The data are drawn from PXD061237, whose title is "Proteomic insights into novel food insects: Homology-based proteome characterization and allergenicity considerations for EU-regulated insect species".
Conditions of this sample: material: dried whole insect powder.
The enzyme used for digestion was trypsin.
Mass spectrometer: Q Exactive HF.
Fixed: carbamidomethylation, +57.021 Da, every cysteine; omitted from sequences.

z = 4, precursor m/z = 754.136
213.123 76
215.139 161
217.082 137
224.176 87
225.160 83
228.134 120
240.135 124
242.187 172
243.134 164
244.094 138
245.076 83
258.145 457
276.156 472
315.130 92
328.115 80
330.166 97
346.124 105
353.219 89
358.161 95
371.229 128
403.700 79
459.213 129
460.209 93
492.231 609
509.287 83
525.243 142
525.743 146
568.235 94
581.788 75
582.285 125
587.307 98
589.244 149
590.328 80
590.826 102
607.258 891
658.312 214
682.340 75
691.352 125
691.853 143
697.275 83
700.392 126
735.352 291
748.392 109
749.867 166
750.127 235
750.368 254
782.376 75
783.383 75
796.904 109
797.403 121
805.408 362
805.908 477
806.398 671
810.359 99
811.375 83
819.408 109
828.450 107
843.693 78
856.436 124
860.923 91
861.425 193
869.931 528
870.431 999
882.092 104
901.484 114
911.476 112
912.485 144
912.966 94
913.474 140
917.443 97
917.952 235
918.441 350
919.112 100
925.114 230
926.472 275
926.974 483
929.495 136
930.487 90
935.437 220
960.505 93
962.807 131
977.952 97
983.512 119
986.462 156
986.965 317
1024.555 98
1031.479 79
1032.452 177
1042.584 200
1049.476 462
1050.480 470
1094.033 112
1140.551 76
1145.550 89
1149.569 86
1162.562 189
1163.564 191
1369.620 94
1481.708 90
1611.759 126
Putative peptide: KLESELQTLHSDLDELLNEAKN[Deamidated]SEEK
Assignment confidence: very high, 99%
Modified residues: deamidation on N22
Monoisotopic mass: 3012.4775 Da
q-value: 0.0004
Fragment assignments: b23+++ at 870.431 | y5 at 607.258 | y7 at 806.398 | y4 at 492.231 | b15++ at 869.931 | b16++ isotope at 926.974 | b14++ isotope at 805.908 | y2 at 276.156 | y9 isotope at 1050.480 | y9 at 1049.476 | y2-H2O at 258.145 | b14++ at 805.408 | y17++ isotope at 986.965 | y6 at 735.352 | b16++ at 926.472 | b16-NH3++ at 917.952 | y8 at 935.437 | b9 at 1042.584 | b15-NH3++ at 861.425 | y10 isotope at 1163.564 | y10 at 1162.562 | y9-NH3 at 1032.452 | b2 at 242.187 | precursor-NH3++++ at 749.867 | int. LE at 243.134 | int. TL at 215.139 | y17++ at 986.462 | y5-H2O at 589.244 | y9++ isotope at 525.743 | b12++ isotope at 691.853 | y9++ at 525.243 | int. NE at 244.094 | int. ES at 217.082 | b8 at 929.495 | y8-H2O++ at 459.213 | b3 at 371.229 | b6 at 700.392 | b12++ at 691.352 | int. LN at 228.134 | b7 at 828.450 | int. ESE at 346.124 | b10++ isotope at 590.826 | b5 at 587.307 | int. LES at 330.166 | y17-NH3++ at 977.952 | int. LDE at 358.161 | int. NEA at 315.130 | b15-H2O++ at 860.923 | b3-H2O at 353.219 | b2-H2O at 224.176 | int. DE at 245.076 | b2-NH3 at 225.160 | b10++ at 590.328 | int. ESE-H2O at 328.115 | y7++ at 403.700 | y10++ at 581.788